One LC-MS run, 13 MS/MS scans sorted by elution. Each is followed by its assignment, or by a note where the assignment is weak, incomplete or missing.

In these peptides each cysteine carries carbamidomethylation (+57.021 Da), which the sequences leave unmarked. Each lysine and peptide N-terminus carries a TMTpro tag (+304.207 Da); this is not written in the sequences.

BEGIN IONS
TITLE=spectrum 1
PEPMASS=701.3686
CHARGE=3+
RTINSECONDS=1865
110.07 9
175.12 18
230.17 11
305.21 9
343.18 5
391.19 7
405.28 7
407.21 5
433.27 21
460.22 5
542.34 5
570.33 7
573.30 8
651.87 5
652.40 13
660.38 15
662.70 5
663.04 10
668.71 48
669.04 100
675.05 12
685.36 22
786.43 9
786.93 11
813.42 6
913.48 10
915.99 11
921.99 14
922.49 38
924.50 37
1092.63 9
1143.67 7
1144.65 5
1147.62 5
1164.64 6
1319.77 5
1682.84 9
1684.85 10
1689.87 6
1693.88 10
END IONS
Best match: QHDQVSKIS[Phospho]SER - good, 90%; else QHDQVSKISS[Phospho]ER - speculative, 5%
The doubt is over which residue is modified.
Bonds covered: 6 of 11; Residues the ladder does not order: V5-S9, S10-E11
What each peak is, taking the likeliest candidate: {"imm. H": 110.07, "y1": 175.12, "whole tag": 305.21, "b3^2": 343.18, "y3": 391.19, "a1": 405.28, "b4^2": 407.21, "b1": 433.27, "y4-98": 460.22, "a2": 542.34, "b2": 570.33, "y5-98": 573.30, "y9-98^2": 660.38, "prec-98^3": 668.71, "prec-98^3 13C": 669.04, "b3": 685.36, "y11-98^2": 786.43, "y11-98^2 13C": 786.93, "b4": 813.42, "y7-98": 1092.63, "y9-98": 1319.77, "b9-18": 1693.88}

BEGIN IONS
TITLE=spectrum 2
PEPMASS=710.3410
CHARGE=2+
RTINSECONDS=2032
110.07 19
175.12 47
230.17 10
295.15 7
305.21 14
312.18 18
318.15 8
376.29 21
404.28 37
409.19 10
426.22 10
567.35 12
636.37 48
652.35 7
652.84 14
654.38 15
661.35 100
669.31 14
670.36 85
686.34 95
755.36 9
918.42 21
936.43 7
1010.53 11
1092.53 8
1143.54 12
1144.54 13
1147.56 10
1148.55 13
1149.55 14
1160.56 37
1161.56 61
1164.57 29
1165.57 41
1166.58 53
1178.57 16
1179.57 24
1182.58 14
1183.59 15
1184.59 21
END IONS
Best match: VYS[Phospho]PYNHR - firm, 99%
Bonds covered: 6 of 7; Residues the ladder does not order: P4-Y5
What each peak is: {"imm. H": 110.07, "y1": 175.12, "whole tag": 305.21, "y2": 312.18, "a1": 376.29, "b1": 404.28, "y3-17": 409.19, "y3": 426.22, "b2": 567.35, "b3-98": 636.37, "prec-98^2": 661.35, "y5-17": 669.31, "y5": 686.34, "y6-98": 755.36, "y7-98": 918.42, "b6-98": 1010.53}

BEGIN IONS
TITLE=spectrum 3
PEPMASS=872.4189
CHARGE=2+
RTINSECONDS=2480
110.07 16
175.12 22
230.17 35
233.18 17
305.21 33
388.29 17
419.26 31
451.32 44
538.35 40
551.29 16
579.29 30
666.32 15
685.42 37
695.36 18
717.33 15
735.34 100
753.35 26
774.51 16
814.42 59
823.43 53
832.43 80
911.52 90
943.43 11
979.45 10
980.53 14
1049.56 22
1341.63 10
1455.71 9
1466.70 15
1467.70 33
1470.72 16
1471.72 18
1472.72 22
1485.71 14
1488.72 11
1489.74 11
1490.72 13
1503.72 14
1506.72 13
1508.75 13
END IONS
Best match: NCSS[Phospho]PEFSK - firm, 99%
Bonds covered: 7 of 8; Residues the ladder does not order: P5-E6
What each peak is: {"whole tag": 305.21, "b1": 419.26, "y1": 451.32, "y2": 538.35, "a2": 551.29, "b2": 579.29, "b3": 666.32, "y3": 685.42, "b4-98": 735.34, "prec-98^2": 823.43, "y5": 911.52, "y6-98": 980.53}

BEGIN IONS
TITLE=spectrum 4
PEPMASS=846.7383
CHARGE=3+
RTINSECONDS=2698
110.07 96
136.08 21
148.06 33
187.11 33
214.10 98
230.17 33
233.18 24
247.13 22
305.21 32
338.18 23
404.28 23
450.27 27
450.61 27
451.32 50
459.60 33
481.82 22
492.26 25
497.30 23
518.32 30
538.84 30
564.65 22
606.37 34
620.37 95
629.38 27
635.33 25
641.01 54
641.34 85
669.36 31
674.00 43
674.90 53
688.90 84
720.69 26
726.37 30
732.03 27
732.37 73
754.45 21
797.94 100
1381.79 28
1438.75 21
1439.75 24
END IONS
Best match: VKGS[Phospho]NYHLSDNDASDVE - good, 90%
Bonds covered: 4 of 16; Residues the ladder does not order: K2-Y6, H7-D15
What each peak is: {"imm. H": 110.07, "imm. Y": 136.08, "y1": 148.06, "y2": 247.13, "whole tag": 305.21, "internal HLS": 338.18, "b1": 404.28, "b4-98^2": 481.82, "b5-98^2": 538.84, "b6-98^2": 620.37, "b6^2": 669.36, "b7-98^2": 688.90}

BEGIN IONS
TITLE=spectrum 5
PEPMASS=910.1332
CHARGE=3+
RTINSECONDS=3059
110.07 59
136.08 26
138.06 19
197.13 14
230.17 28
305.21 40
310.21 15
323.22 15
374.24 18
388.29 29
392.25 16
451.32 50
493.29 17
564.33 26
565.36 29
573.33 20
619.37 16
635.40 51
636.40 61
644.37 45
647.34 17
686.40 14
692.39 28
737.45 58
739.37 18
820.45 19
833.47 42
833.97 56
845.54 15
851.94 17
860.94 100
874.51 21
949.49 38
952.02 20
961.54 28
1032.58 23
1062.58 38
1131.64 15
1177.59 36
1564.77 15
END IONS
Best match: SPAVAT[Phospho]STAAPPPPSS[Phospho]PLPSK - speculative, 30%; else SPAVATS[Phospho]TAAPPPPSS[Phospho]PLPSK - speculative, 15%; else S[Phospho]PAVATSTAAPPPPSS[Phospho]PLPSK - speculative, 15%; else SPAVAT[Phospho]STAAPPPPS[Phospho]SPLPSK - speculative, 5%; else other - speculative, 35%
The doubt is over which residue is modified.
What each peak is, taking the likeliest candidate: {"whole tag": 305.21, "b1": 392.25, "y1": 451.32, "y3": 635.40, "y9^2": 647.34, "y5": 845.54}

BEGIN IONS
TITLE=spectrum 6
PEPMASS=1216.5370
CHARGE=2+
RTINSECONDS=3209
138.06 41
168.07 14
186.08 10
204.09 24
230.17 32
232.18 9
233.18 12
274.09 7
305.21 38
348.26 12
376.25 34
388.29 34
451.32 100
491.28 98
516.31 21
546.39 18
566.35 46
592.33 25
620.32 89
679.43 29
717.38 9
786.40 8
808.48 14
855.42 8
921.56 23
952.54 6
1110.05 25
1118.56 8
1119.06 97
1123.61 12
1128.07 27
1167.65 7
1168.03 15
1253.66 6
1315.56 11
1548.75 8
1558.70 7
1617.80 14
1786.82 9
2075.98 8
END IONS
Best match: ADEPS[Phospho]S[Phospho]EESDLEIDK - good, 95%
Bonds covered: 10 of 14; Residues the ladder does not order: S5-E8, S9-D10
What each peak is: {"whole tag": 305.21, "a1": 348.26, "b1": 376.25, "y1": 451.32, "b2": 491.28, "y2": 566.35, "a3": 592.33, "b3": 620.32, "y3": 679.43, "b4": 717.38, "b5-98": 786.40, "y4": 808.48, "y5": 921.56, "y7": 1123.61}

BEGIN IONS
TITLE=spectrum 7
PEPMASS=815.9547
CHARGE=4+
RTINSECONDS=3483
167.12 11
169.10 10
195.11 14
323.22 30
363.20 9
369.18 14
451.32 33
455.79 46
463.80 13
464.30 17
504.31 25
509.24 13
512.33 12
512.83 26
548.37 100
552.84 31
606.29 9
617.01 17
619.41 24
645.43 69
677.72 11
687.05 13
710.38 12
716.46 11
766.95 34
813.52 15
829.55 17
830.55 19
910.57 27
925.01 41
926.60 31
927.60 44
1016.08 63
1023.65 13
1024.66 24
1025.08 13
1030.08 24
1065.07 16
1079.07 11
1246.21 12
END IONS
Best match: RTETLLPGPRPCPS[Phospho]PLPPPPAPPK - fair, 75%; else RTET[Phospho]LLPGPRPCPSPLPPPPAPPK - speculative, 10%; else other - speculative, 15%
The doubt is over which residue is modified.
What each peak is, taking the likeliest candidate: {"internal PP-28": 167.12, "internal PA": 169.10, "internal PP": 195.11, "y3^2": 323.22, "internal PPPA": 363.20, "y1": 451.32, "y6^2": 455.79, "y7^2": 504.31, "y2": 548.37, "y8^2": 552.84, "y3": 645.43, "y4": 716.46, "y5": 813.52, "y6": 910.57, "b14-98^2": 925.01, "b16-98^2": 1030.08, "b16^2": 1079.07}

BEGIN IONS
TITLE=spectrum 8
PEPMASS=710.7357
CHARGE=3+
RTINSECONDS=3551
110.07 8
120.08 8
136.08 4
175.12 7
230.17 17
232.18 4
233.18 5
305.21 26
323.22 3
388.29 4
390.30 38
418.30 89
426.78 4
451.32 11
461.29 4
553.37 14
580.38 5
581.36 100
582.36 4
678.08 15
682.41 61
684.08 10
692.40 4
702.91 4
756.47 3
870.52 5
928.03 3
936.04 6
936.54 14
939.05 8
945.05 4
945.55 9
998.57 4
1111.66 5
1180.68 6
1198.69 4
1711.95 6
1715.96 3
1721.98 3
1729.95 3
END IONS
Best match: KDS[Phospho]LQNQLINIR - good, 90%
Bonds covered: 6 of 11; Residues the ladder does not order: K1-D2, Q7-I11
What each peak is: {"y1": 175.12, "whole tag": 305.21, "b2^2": 426.78, "b3-98^2": 461.29, "prec-98^3": 678.08, "b7-98^2": 702.91, "y6": 756.47, "y7": 870.52, "y8": 998.57, "y9": 1111.66, "y10-98": 1180.68}

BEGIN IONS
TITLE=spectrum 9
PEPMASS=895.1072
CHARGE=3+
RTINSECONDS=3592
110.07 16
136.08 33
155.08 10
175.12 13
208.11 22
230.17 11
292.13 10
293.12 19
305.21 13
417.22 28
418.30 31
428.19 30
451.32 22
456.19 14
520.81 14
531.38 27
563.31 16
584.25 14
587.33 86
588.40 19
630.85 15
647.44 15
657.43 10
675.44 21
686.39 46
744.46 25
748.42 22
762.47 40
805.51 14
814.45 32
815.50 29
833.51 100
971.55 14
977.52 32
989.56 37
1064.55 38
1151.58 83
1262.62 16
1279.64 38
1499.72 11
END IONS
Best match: LLGSSASS[Phospho]PGYQSSYQVGINQR - fair, 80%; else LLGSSAS[Phospho]SPGYQSSYQVGINQR - speculative, 15%
The doubt is over which residue is modified.
What each peak is, taking the likeliest candidate: {"imm. Y": 136.08, "internal PG": 155.08, "y1": 175.12, "internal YQ": 292.13, "whole tag": 305.21, "y3": 417.22, "b1": 418.30, "b2": 531.38, "y5": 587.33, "b3": 588.40, "a4": 647.44, "b4-18": 657.43, "b4": 675.44, "y6": 686.39, "b5-18": 744.46, "b5": 762.47, "a6": 805.51, "y7": 814.45, "b6-18": 815.50, "b6": 833.51, "y8": 977.52, "b8-98": 989.56, "y9": 1064.55, "y10": 1151.58, "y11-17": 1262.62, "y11": 1279.64, "y13": 1499.72}

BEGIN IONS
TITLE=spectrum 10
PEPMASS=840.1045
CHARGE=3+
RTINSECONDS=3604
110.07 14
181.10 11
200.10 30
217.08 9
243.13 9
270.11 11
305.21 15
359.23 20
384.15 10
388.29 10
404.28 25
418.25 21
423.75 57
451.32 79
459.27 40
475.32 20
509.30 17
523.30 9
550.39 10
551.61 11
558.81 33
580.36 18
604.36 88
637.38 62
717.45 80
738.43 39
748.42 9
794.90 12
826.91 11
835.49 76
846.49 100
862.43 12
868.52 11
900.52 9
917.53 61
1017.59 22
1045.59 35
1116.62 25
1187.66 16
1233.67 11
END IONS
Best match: VAELEAQAASEVT[Phospho]PTGEK - firm, 98%
Bonds covered: 14 of 17; Residues the ladder does not order: S10-T13
What each peak is: {"internal AQ": 200.10, "internal SE": 217.08, "internal EL": 243.13, "whole tag": 305.21, "b1": 404.28, "y5^2": 418.25, "y1": 451.32, "b2": 475.32, "y7-98^2": 509.30, "y2": 580.36, "b3": 604.36, "y3": 637.38, "b4": 717.45, "y4": 738.43, "y5": 835.49, "b5": 846.49, "b6": 917.53, "y7-98": 1017.59, "b7": 1045.59, "b8": 1116.62, "b9": 1187.66, "y9-98": 1233.67}

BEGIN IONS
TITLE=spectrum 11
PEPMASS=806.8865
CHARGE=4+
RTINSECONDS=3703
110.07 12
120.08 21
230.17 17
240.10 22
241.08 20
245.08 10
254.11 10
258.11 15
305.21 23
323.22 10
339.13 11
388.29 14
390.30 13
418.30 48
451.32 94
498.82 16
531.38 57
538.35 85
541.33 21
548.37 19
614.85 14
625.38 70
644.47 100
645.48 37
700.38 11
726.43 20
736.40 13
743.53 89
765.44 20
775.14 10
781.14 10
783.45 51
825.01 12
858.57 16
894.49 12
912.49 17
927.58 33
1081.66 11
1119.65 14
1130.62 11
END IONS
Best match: ILLVDS[Phospho]PGM[Oxidation]GNADDEQQEEGTSSK - firm, 99%
Bonds covered: 11 of 23; Residues the ladder does not order: S6-E18
What each peak is: {"internal EQ-18": 240.10, "internal DE": 245.08, "internal EQ": 258.11, "whole tag": 305.21, "a1": 390.30, "b1": 418.30, "y1": 451.32, "b2": 531.38, "y2": 538.35, "y3": 625.38, "b3": 644.47, "y4": 726.43, "b4": 743.53, "y5-18": 765.44, "y5": 783.45, "b5": 858.57, "y6-18": 894.49, "y6": 912.49, "b6-98": 927.58, "b8-98": 1081.66}

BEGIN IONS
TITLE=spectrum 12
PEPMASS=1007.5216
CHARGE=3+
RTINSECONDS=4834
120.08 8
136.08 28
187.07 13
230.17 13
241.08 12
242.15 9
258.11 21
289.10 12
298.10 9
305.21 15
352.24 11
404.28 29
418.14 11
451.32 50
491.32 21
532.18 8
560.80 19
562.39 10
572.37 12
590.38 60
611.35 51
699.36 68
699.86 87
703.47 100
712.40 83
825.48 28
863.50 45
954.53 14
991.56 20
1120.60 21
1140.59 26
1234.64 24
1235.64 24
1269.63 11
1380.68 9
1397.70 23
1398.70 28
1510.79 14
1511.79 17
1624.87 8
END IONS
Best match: VSVLCQENYLIQEGEEITCK - firm, 98%
Bonds covered: 17 of 19; Residues the ladder does not order: I11-Q12, G14-E15
What each peak is: {"imm. Y": 136.08, "internal EG": 187.07, "internal IQ": 242.15, "internal QE": 258.11, "internal CQ": 289.10, "whole tag": 305.21, "b1": 404.28, "internal CQE": 418.14, "y1": 451.32, "b2": 491.32, "internal CQEN": 532.18, "a3": 562.39, "b3-18": 572.37, "b3": 590.38, "y2": 611.35, "b4": 703.47, "y3": 712.40, "y4": 825.48, "b5": 863.50, "y5": 954.53, "b6": 991.56, "b7": 1120.60, "y7": 1140.59, "b8": 1234.64, "b8 13C": 1235.64, "y8": 1269.63, "b9-17": 1380.68, "b9": 1397.70, "b9 13C": 1398.70, "b10": 1510.79, "b10 13C": 1511.79}

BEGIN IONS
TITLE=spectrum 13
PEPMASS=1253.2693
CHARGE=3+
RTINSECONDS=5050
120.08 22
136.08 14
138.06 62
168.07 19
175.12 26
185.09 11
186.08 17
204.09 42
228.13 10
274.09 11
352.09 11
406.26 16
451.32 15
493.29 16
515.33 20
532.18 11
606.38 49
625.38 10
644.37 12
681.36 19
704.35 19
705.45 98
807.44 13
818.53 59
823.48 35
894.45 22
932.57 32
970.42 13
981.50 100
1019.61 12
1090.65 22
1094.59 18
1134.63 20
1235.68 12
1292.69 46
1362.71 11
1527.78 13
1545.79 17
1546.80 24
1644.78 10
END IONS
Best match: TSLVLNSDTCFENLTDPSS[Phospho]PTISSYENLLR - good, 85%; else TSLVLNSDTCFENLTDPS[Phospho]SPTISSYENLLR - speculative, 10%
The doubt is over which residue is modified.
Bonds covered: 16 of 29; Residues the ladder does not order: C10-S19, P20-T21, N27-L29
What each peak is, taking the likeliest candidate: {"imm. F": 120.08, "imm. Y": 136.08, "y1": 175.12, "internal PS": 185.09, "internal LN": 228.13, "internal PSS[Phospho]": 352.09, "b1": 406.26, "b2": 493.29, "y4": 515.33, "b3": 606.38, "y5": 644.37, "y12-98^2": 681.36, "b4": 705.45, "y6": 807.44, "b5": 818.53, "b6": 932.57, "y8": 981.50, "b7": 1019.61, "y9": 1094.59, "b8": 1134.63, "b9": 1235.68, "y11": 1292.69, "y14-98": 1545.79, "y14-98 13C": 1546.80}

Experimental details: This sample is of Homo sapiens origin. CSK lysis, reduction/alkylation, LysC/trypsin digestion, TMTpro 16plex labelling, pooling, high pH reversed-phase fractionation, Fe-NTA phosphopeptide enrichment; nanoLC on Aurora C18, 100 min gradient, Orbitrap Exploris 480 turboTMTpro, HCD. Sample conditions: strain: HEC-50B; material: cells; time: 12 days culture; extract: phosphopeptides (Fe-NTA enrichment); mixed conditions: wild type and MAPK14 knockout, 2D monolayer and 3D spheroid; fraction: 2. Proteins were cut into peptides with trypsin. Setup: Orbitrap Exploris 480, HCD.